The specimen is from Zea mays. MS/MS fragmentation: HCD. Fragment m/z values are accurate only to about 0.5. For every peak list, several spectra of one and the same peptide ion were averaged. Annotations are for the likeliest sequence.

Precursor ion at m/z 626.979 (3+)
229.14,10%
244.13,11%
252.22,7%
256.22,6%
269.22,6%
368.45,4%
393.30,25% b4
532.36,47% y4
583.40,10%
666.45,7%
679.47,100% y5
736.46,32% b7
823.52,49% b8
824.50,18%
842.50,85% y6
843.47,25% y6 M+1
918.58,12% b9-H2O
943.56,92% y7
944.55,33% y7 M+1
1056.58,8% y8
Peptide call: HLAALDDSLTYFEVER, probable
Modifications: none
Matched intensity: 86%
Backbone bonds with an ion: 7 of 15
Residues whose order the peaks leave open: H1-A4, L5-D7, E13-R16